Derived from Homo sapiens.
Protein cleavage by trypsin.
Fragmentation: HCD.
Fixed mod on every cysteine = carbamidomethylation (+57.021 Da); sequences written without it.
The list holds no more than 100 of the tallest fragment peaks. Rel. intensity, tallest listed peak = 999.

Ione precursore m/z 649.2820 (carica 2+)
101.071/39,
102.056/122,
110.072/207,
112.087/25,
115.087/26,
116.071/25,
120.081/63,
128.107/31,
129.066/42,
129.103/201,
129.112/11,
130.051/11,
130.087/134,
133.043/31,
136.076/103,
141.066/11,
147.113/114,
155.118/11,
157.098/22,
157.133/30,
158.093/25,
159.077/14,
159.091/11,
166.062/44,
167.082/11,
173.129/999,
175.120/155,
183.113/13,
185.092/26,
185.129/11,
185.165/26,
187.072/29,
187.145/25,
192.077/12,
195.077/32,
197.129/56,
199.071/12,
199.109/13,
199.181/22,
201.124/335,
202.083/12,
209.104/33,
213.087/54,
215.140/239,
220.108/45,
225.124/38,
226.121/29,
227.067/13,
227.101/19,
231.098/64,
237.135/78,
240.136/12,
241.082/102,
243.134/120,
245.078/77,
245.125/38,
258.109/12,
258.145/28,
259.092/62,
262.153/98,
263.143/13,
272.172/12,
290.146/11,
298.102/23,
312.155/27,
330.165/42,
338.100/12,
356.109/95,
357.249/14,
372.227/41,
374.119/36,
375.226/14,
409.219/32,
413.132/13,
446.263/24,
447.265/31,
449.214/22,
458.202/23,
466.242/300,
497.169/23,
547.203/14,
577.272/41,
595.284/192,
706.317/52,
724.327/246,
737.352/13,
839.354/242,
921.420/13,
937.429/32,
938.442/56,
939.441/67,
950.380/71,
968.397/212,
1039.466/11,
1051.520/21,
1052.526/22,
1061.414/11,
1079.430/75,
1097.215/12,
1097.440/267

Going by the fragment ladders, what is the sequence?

Precursor: m/z 649.2820; charge: 2+; neutral mass: 1296.549 Da.

y series, C-terminal residue first, counted from water plus a proton (19.018):
y1 175.120: +156.102 = R
y2 262.153: +87.033 = S
y3 409.219: +147.066 = F
y4 466.242: +57.023 = G
y5 595.284: +129.042 = E
y6 724.327: +129.043 = E
y7 839.354: +115.027 = D
y8 968.397: +129.043 = E
y9 1097.440: +129.043 = a mass that would fit E
The gap from the last y ion to the whole peptide (MH+) is 200.12, which corresponds to a gap, perhaps L/I + S, or T + V

Reading from the N-terminal end, the b series starts at a proton (1.007):
b2 201.124: +200.117 = a gap, perhaps L/I + S, or T + V
b3 330.165: +129.041 = a mass that would fit E

What the steps support is {200.117}{129.041}EDEEGFSR; they leave the rest open.

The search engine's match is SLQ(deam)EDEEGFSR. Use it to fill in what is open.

The gap of 200.117 is SL, calculated 200.116.
The gap of 129.041 is Q(deam), calculated 129.043.
Total: 1296.547 Da calculated, 1296.549 Da from the precursor.

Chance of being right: 0.99
Marked peaks: 102.056 imm(E); 112.087 imm(R-NH3); 120.081 imm(F); 129.112 imm(R); 158.093 y1-NH3; 159.077 EG-CO internal; 173.129 a2; 175.120 y1; 183.113 b2-H2O; 187.072 EG internal; 201.124 b2; 215.140 LQ(deam)-CO internal; 227.067 ED-H2O internal; 231.098 Q(deam)E-CO internal; 241.082 Q(deam)E-H2O internal; 243.134 LQ(deam) internal; 245.078 ED internal; 245.125 y2-NH3; 259.092 Q(deam)E internal; 262.153 y2; 312.155 b3-H2O; 330.165 b3; 356.109 Q(deam)ED-H2O internal; 374.119 Q(deam)ED internal; 409.219 y3; 449.214 y4-NH3; 466.242 y4; 577.272 y5-H2O; 595.284 y5; 706.317 y6-H2O; 724.327 y6; 839.354 y7; 950.380 y8-H2O; 968.397 y8; 1079.430 y9-H2O; 1097.440 y9